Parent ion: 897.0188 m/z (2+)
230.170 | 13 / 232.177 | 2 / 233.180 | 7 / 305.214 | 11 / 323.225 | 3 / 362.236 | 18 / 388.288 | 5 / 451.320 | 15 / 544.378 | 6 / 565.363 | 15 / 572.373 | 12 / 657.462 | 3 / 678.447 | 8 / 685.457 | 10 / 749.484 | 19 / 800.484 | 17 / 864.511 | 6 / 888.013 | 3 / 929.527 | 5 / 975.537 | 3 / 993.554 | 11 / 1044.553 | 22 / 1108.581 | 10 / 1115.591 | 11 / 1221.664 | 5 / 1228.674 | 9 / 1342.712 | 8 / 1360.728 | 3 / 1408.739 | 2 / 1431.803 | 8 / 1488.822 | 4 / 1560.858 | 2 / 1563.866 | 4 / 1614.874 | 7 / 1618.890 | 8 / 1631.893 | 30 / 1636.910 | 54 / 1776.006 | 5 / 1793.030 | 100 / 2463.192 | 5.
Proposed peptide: [TMTpro]-GPLLDEDALNK[TMTpro]
Estimated confidence: 0.99
Formula: C67[13C]14H135N15[15N]4O25
Theoretical neutral mass: 1792.0228 Da
Precursor error: +0.2 ppm
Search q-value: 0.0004
Source protein: Protein FAM98B (FAM98B, A0A9F2QUQ6)
Measured neutral mass: 1792.023 Da
Order not fixed by the main ion series: P2-L3
Ion assignments:
230.170 | 13 <none> / 232.177 | 2 <none> / 233.180 | 7 <none> / 305.214 | 11 <cleaved tag> / 323.225 | 3 <none> / 362.236 | 18 <b1> / 388.288 | 5 <none> / 451.320 | 15 <y1> / 544.378 | 6 <a3> / 565.363 | 15 <y2> / 572.373 | 12 <b3> / 657.462 | 3 <a4> / 678.447 | 8 <y3> / 685.457 | 10 <b4> / 749.484 | 19 <y4> / 800.484 | 17 <b5> / 864.511 | 6 <y5> / 888.013 | 3 <precursor-H2O^2+> / 929.527 | 5 <b6> / 975.537 | 3 <y6-H2O> / 993.554 | 11 <y6> / 1044.553 | 22 <b7> / 1108.581 | 10 <y7> / 1115.591 | 11 <b8> / 1221.664 | 5 <y8> / 1228.674 | 9 <b9> / 1342.712 | 8 <b10> / 1360.728 | 3 <none> / 1408.739 | 2 <none> / 1431.803 | 8 <y10> / 1488.822 | 4 <none> / 1560.858 | 2 <none> / 1563.866 | 4 <none> / 1614.874 | 7 <none> / 1618.890 | 8 <none> / 1631.893 | 30 <none> / 1636.910 | 54 <none> / 1776.006 | 5 <none> / 1793.030 | 100 <precursor> / 2463.192 | 5 <none>.

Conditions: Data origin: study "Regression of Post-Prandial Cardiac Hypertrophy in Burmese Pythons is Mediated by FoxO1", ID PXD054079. The sample was taken from Python bivittatus. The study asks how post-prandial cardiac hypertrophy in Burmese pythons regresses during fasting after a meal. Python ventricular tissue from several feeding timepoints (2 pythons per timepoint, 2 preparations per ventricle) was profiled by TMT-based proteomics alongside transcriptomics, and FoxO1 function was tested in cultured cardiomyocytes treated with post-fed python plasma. Conditions of this sample: material: heart ventricle tissue; mixed: pooled feeding timepoints (TMT multiplex). Digestion enzyme: trypsin. MS/MS acquired on Q Exactive HF-X. These are deconvoluted peaks, so an ion of higher charge, the precursor included, can appear at its 1+ m/z.